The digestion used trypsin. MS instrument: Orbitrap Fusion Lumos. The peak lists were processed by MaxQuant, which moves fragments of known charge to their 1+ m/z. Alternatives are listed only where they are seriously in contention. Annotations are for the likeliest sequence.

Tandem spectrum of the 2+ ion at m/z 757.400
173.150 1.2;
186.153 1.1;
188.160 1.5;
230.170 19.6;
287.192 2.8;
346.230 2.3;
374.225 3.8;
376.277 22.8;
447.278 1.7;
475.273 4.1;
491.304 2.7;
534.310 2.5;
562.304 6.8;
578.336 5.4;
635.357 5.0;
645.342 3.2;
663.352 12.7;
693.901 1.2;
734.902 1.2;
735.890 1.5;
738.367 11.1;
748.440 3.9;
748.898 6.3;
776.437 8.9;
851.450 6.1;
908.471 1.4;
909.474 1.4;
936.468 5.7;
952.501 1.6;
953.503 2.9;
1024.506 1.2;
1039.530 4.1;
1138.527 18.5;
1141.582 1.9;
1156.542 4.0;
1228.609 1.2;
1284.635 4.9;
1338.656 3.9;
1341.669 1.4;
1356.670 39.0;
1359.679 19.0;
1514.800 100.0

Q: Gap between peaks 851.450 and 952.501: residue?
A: Difference 101.051, in line with threonine (T) (residue mass 101.048).

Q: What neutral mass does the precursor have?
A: M = (m/z − 1.00728) × 2 = 1512.785 Da.

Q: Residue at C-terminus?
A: Residue: lysine (K).

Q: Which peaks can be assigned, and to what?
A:
376.277 y1
491.304 y2
578.336 y3
738.367 y4
851.450 y5
952.501 y6
1039.530 y7
287.192 b1
374.225 b2
475.273 b3
562.304 b4
663.352 b5
776.437 b6
936.468 b7
1138.527 b9
645.342 b5-H2O
346.230 a2
447.278 a3
534.310 a4
635.357 a5
748.440 a6
908.471 a7
230.170 intact tag
909.474 a7 13C

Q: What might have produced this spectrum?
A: [+229.1629]-GSTSTIC[+57.0215]SDK[+229.1629] (confidence 99%)

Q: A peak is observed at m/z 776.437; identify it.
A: m/z 776.437 represents b6, namely the first 6 residues (GSTSTI), charge 1+.

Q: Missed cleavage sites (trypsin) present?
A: No missed cleavages.

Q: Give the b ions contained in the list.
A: b1, b2, b3, b4, b5, b6, b7 and b9.

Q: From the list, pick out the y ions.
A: y1, y2, y3, y4, y5, y6 and y7.